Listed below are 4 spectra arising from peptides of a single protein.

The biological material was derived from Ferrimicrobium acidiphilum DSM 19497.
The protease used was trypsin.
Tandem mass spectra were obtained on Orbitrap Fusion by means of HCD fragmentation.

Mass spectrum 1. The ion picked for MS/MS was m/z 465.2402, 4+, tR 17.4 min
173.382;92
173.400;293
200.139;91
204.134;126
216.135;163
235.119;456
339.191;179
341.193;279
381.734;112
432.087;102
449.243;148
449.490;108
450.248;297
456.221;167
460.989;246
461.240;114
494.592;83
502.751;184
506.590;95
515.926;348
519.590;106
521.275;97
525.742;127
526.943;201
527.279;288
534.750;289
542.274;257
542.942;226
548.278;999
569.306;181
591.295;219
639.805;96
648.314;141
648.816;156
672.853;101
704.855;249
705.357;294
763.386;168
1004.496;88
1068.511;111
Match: SKPHLNIGTM[Oxidation]GHIDHGK [secure]
Interpreted peaks: y2 (204.134); b2 (216.135); int. PH (235.119); b6^2+ (339.191); y3 (341.193); parent-CH4SO^4+ (449.243); parent-CH4SO^4+ isotope (449.490); b4 (450.248); y4 (456.221); parent-NH3^4+ (460.989); parent-NH3^4+ isotope (461.240); y10-CH4SO^2+ (502.751); b14^3+ (506.590); y14^3+ (515.926); y10-H2O^2+ (525.742); y10^2+ (534.750); y5 (569.306); y11^2+ (591.295); y12-NH3^2+ (639.805); y12^2+ (648.314); y12^2+ isotope (648.816); y13-CH4SO^2+ (672.853); y13^2+ (704.855); y13^2+ isotope (705.357); y7 (763.386); y10-CH4SO (1004.496)

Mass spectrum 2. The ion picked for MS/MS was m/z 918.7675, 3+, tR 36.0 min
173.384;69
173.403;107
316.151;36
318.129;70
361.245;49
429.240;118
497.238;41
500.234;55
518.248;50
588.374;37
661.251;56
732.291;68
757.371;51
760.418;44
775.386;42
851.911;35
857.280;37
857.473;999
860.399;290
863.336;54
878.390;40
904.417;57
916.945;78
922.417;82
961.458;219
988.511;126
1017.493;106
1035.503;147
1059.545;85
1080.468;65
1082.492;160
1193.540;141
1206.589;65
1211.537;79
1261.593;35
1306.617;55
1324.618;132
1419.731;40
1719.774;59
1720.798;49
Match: TTDVTGSIM[Oxidation]LPEGTEM[Oxidation]AMPGDNITIK [secure]
Interpreted peaks: int. TDV (316.151); b3 (318.129); y3 (361.245); y8^2+ (429.240); int. PGDNI (497.238); b5-H2O (500.234); b5 (518.248); y5 (588.374); int. PEGTEM[Oxidation] (661.251); b8-H2O (757.371); y7 (760.418); b8 (775.386); y8 (857.473); y16^2+ (860.399); b9-H2O (904.417); y17^2+ (916.945); b9 (922.417); y9 (988.511); b10-H2O (1017.493); b10 (1035.503); y10 (1059.545); y11 (1206.589); b12 (1261.593); y16 (1719.774)

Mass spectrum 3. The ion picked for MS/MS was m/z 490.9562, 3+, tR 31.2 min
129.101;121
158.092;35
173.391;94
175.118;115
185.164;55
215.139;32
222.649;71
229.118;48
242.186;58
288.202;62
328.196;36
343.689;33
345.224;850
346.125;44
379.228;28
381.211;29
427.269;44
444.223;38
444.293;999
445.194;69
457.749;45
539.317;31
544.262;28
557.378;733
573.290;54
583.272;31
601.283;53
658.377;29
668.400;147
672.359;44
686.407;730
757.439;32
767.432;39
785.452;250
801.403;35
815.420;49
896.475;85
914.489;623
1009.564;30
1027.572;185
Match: IKVSEEVEIVGLR [probable]; alternatively KIVSEEVEIVGLR [outside chance]
These differ by one swap of neighbours.
Interpreted peaks (best match): y1-NH3 (158.092); y1 (175.118); y4^2+ (222.649); int. EV (229.118); b2 (242.186); y2 (288.202); y3-NH3 (328.196); b6^2+ (343.689); y3 (345.224); int. SEE (346.125); y4-NH3 (427.269); y4 (444.293); int. VSEE (445.194); b8^2+ (457.749); b5-H2O (539.317); y5 (557.378); y6-H2O (668.400); y6 (686.407); b7-H2O (767.432); b7 (785.452); b8-H2O (896.475); b8 (914.489); b9-H2O (1009.564); b9 (1027.572)

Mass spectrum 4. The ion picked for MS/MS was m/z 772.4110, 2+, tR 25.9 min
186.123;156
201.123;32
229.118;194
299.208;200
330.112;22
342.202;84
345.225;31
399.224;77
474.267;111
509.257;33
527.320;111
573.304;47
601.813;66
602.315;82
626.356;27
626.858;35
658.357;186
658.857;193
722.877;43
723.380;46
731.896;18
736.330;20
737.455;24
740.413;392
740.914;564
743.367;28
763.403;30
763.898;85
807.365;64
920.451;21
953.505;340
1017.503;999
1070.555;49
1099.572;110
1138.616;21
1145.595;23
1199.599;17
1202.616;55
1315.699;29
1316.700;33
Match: VELGKPIAM[Oxidation]DEGLR [secure]
Interpreted peaks: int. GK (186.123); a2 (201.123); b2 (229.118); int. LGK (299.208); b3 (342.202); y3 (345.225); b4 (399.224); y4 (474.267); y9^2+ (509.257); b5 (527.320); y10^2+ (573.304); y11^2+ (601.813); y11^2+ isotope (602.315); y12-CH4SO^2+ (626.356); y12-CH4SO^2+ isotope (626.858); y12^2+ (658.357); y12^2+ isotope (658.857); y13^2+ (722.877); y13^2+ isotope (723.380); y6 (736.330); b7 (737.455); parent-CH4SO^2+ (740.413); parent-CH4SO^2+ isotope (740.914); y7-CH4SO (743.367); parent-H2O^2+ (763.403); parent-NH3^2+ (763.898); y7 (807.365); y8 (920.451); y9-CH4SO (953.505); y9 (1017.503); b10 (1070.555); y11-CH4SO (1138.616); y10 (1145.595); b11 (1199.599); y11 (1202.616); y12 (1315.699); y12 isotope (1316.700)

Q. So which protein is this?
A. Elongation factor Tu (tuf, A0A0D8FWX0).

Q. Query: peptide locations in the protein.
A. SKPHLNIGTMGHIDHGK (9-25), IKVSEEVEIVGLR (238-250), TTDVTGSIMLPEGTEMAMPGDNITIK (336-361), VELGKPIAMDEGLR (362-375).

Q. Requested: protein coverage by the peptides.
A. The covered part amounts to 70 of 395 residues (18%).